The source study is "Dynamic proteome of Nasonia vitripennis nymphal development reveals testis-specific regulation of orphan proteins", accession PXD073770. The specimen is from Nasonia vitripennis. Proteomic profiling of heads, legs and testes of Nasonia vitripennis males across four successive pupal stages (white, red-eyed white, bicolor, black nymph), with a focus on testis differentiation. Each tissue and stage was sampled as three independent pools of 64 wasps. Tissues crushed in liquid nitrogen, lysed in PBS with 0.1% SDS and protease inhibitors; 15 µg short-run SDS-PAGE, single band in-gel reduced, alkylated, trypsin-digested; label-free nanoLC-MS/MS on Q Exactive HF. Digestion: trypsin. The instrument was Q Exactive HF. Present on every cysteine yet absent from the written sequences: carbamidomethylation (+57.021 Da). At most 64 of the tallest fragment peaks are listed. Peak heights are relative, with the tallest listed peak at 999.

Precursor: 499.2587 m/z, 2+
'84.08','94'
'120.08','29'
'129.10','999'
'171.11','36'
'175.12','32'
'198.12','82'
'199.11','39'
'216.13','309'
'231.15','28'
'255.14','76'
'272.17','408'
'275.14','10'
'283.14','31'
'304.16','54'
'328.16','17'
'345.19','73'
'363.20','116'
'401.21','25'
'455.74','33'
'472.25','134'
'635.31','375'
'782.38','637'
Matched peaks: 84.08 is immonium K-NH3, 120.08 is immonium F, 175.12 is y1, 198.12 is b2-H2O, 199.11 is b2-NH3, 216.13 is b2, 255.14 is y2-NH3, 272.17 is y2, 345.19 is b3-H2O, 363.20 is b3, 401.21 is y3, 455.74 is y7(2+), 472.25 is y4, 635.31 is y5, 782.38 is y6
Top candidate: SKFYAEPR
Est. probability: 0.99
Elemental formula: C46H68N12O13
Backbone bonds with an ion: 7 of 7